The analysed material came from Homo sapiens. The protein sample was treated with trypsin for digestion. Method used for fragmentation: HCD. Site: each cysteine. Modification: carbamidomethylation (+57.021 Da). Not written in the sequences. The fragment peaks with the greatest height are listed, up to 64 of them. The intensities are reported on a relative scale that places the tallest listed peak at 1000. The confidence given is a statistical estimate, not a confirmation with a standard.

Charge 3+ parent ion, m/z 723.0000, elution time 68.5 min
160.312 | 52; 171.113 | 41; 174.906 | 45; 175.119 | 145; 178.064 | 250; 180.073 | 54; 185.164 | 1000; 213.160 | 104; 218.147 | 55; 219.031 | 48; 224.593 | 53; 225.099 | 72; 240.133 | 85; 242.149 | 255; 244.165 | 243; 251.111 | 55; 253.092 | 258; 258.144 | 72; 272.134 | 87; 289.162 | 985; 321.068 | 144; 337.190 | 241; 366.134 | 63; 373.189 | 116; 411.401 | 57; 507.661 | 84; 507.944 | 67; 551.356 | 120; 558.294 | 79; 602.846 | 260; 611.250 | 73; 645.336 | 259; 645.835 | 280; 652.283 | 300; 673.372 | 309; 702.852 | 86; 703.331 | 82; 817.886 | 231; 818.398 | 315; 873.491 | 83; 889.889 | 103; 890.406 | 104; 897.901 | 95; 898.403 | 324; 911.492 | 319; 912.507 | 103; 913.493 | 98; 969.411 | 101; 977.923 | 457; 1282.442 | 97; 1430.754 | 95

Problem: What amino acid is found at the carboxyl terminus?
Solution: The residue is arginine (R).

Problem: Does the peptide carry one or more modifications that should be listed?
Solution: None.

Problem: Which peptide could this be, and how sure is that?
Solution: VICCTEDMLEKDLRDNR
P(correct): 0.99
Runners-up: none

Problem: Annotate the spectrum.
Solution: y1 at 175.119; a2 at 185.164; b2 at 213.160; internal EK-H2O at 240.133; internal EK at 258.144; y2-NH3 at 272.134; y2 at 289.162; internal CC at 321.068; y5++ at 337.190; b3 at 373.189; y10++ at 645.336; y10++ iso1 at 645.835; y15+++ at 652.283; y5 at 673.372; y11++ at 702.852; y13++ at 817.886; y14++ at 897.901; y15-NH3++ at 969.411; y15++ at 977.923